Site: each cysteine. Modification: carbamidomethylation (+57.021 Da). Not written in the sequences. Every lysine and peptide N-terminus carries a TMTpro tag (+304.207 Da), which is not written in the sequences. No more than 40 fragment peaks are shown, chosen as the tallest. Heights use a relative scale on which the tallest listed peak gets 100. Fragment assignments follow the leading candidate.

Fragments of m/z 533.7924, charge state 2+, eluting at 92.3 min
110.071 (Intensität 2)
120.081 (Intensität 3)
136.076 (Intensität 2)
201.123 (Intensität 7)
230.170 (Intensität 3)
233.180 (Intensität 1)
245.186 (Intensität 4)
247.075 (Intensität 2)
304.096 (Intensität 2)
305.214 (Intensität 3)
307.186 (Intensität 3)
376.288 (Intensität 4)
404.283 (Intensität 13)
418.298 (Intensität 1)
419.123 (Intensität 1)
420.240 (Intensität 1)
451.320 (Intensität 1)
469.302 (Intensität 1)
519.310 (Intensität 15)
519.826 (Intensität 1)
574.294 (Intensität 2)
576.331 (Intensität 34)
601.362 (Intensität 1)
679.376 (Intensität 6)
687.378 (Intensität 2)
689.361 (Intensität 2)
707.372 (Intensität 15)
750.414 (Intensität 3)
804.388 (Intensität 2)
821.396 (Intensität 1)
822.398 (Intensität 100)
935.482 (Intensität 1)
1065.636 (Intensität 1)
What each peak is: 245.186 [y2]; 404.283 [b1]; 519.310 [b2]; 576.331 [b3]; 707.372 [b4]; 822.398 [b5]; 935.482 [b6]; 689.361 [b4-H2O]; 804.388 [b5-H2O]; 376.288 [a1]; 679.376 [a4]; 247.075 [internal MD]; 304.096 [internal DGM]; 419.123 [internal DGMD]; 305.214 [cleaved tag]
Possible identities:
- VDGMDIL, 0.99
Molecular formula: C40[13C]7H80N8[15N]2O15S | Monoisotopic mass: 1065.5701 Da | Precursor error: +0.1 ppm | Peptide ends: one end was not made by the enzyme | Stretches of unproven order: none

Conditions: Origin (species): Rattus norvegicus. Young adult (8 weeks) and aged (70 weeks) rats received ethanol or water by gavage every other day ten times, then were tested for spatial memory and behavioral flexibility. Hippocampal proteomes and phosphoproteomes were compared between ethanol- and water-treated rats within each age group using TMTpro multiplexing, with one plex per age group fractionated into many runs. The sample: material: hippocampus; time: young adult (8 weeks old at start); tmt mix: ethanol gavage and water gavage rats; fraction: 17. Digested with trypsin. The spectra were recorded on Q Exactive HF.